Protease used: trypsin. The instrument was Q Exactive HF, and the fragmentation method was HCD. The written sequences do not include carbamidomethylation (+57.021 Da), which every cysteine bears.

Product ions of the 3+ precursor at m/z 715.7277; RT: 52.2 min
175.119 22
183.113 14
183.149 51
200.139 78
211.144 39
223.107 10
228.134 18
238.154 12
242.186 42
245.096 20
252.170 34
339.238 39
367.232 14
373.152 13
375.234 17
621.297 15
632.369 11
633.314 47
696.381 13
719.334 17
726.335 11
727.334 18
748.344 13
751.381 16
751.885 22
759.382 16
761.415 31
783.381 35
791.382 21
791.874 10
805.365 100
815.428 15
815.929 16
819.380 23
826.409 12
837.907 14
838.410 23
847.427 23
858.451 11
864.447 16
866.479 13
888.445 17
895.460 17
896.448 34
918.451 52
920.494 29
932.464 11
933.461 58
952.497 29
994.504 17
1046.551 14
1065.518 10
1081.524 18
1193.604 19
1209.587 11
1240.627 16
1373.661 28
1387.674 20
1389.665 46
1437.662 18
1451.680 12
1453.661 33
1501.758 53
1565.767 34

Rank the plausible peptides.
* LKPIKPM(ox)QFLGDEETVRK: 95%

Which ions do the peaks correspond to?
| m/z | ion |
|---|---|
| 242.186 | b2 |
| 252.170 | y4^2 |
| 339.238 | b3 |
| 373.152 | int PM(ox)Q |
| 632.369 | y5 |
| 726.335 | y12-17^2 |
| 751.381 | y13-64^2 |
| 751.885 | y13-64^2 13C |
| 761.415 | y6 |
| 783.381 | y13^2 |
| 815.428 | y14-64^2 |
| 815.929 | y14-64^2 13C |
| 847.427 | y14^2 |
| 895.460 | y15-17^2 |
| 920.494 | y16-64^2 |
| 933.461 | y8 |
| 952.497 | y16^2 |
| 1046.551 | y9 |
| 1193.604 | y10 |
| 1451.680 | y12-17 |
| 1501.758 | y13-64 |
| 1565.767 | y13 |

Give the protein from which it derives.
Phosphoglycerate mutase 1 (PGAM1, P18669), residues 224 to 241.

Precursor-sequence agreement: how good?
Expected m/z 715.7294; deviation -2.4 ppm.

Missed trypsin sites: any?
1; cleavage was missed after R17.